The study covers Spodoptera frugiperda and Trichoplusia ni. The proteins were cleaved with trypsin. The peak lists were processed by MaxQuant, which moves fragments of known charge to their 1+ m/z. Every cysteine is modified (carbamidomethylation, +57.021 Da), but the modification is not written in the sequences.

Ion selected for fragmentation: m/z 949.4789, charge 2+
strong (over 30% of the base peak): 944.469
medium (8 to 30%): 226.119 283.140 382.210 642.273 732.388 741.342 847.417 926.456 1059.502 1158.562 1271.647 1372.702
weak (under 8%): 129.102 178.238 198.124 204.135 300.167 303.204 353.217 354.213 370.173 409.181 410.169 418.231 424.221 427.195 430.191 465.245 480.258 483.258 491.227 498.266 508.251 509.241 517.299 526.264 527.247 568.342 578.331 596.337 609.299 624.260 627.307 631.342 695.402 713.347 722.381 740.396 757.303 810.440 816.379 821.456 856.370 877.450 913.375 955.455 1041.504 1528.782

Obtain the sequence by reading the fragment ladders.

The precursor, m/z 949.4789 with charge state 2+, has neutral mass 1896.943 Da.

From the C-terminus, the y series, with water plus one proton (19.018) as its origin:
y2 204.135: +185.117 = a gap that may be G + K (this step gives no order)
y3 303.204: +99.069 = V
y4 418.231: +115.027 = D
y5 517.299: +99.068 = V
y6 631.342: +114.043 = N
y7 732.388: +101.046 = T
y8 847.417: +115.029 = tentatively D
y9 944.469: +97.052 = P
y10 1059.502: +115.033 = D
y11 1158.562: +99.060 = V
y12 1271.647: +113.085 = L/I
y13 1372.702: +101.055 = T
y15 1528.782: +156.080 = a gap that may be G + V (this step gives no order)
The whole peptide (MH+) lies 369.17 above the last y ion, matching an open gap

b series, read from the N-terminus, beginning at a proton (1.007):
b(n) 370.173: +369.166 = an open gap
b(n) 427.195: +57.022 = G
b(n) 526.264: +99.069 = V
b(n) 627.307: +101.043 = T
b(n) 740.396: +113.089 = L/I

The steps fix <369.166>GVTLVDP<115.029>TNVDV<185.117>, where a mass stands for residues that they leave open. Leu and Ile weigh the same, so both are written L.

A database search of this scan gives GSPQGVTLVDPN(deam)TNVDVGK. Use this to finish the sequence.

369.166 = GSPQ (calculated 369.165)
115.029 = N(deam) (calculated 115.027)
185.117 = GK (calculated 185.116)
The peptide's calculated mass is 1896.943 Da.

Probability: 0.99
Matched peaks: [(129.102, "y1-H2O"), (198.124, "PQ-CO internal"), (204.135, "y2"), (226.119, "PQ internal"), (283.140, "PQG internal"), (303.204, "y3"), (370.173, "b4"), (382.210, "PQGV internal"), (409.181, "b5-H2O"), (410.169, "b5-NH3"), (418.231, "y4"), (427.195, "b5"), (430.191, "N(deam)TNV internal"), (483.258, "PQGVT internal"), (498.266, "a6"), (508.251, "b6-H2O"), (509.241, "b6-NH3"), (517.299, "y5"), (526.264, "b6"), (527.247, "PN(deam)TNV internal"), (609.299, "b7-H2O"), (627.307, "b7"), (631.342, "y6"), (642.273, "PN(deam)TNVD internal"), (722.381, "b8-H2O"), (732.388, "y7"), (740.396, "b8"), (821.456, "b9-H2O"), (847.417, "y8"), (877.450, "y17 2+"), (926.456, "y9-H2O"), (944.469, "y9"), (1059.502, "y10"), (1158.562, "y11"), (1271.647, "y12"), (1372.702, "y13"), (1528.782, "y15")]